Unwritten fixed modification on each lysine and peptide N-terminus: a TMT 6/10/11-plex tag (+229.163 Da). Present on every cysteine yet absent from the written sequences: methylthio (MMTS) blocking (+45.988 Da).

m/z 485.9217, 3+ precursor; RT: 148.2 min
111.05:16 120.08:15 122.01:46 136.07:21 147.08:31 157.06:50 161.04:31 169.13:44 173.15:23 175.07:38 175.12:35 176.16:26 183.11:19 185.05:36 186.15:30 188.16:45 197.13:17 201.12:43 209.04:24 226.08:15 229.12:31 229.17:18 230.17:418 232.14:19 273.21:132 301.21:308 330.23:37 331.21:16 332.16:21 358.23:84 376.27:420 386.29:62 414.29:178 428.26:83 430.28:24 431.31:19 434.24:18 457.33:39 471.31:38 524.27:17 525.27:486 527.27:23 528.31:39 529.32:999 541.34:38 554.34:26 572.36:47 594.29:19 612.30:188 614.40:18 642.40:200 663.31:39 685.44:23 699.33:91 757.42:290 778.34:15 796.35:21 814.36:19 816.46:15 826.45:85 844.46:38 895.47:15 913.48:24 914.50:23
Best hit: ALDLDSSCK - near certain, 99%
PTMs: only the fixed ones
Explained intensity: 78%
Bond coverage: 8 of 8
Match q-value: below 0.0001
Neutral mass: 1454.743 Da
Order not fixed by the main ion series: none
Peak labels: 147.08 (internal SS-CO); 157.06 (internal SS-H2O); 175.07 (internal SS); 201.12 (internal LD-CO); 229.12 (internal LD); 230.17 (cleaved tag); 273.21 (a1); 301.21 (b1); 376.27 (y1); 386.29 (a2); 414.29 (b2); 525.27 (y2); 529.32 (b3); 594.29 (y3-H2O); 612.30 (y3); 614.40 (a4); 642.40 (b4); 699.33 (y4); 757.42 (b5); 796.35 (y5-H2O); 814.36 (y5); 816.46 (a6); 826.45 (b6-H2O); 844.46 (b6); 913.48 (b7-H2O)

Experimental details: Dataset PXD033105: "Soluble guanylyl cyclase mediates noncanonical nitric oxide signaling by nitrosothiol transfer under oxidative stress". Species in the dataset: Mus musculus and Rattus norvegicus. Proteins were digested with trypsin. Recorded on Q Exactive HF.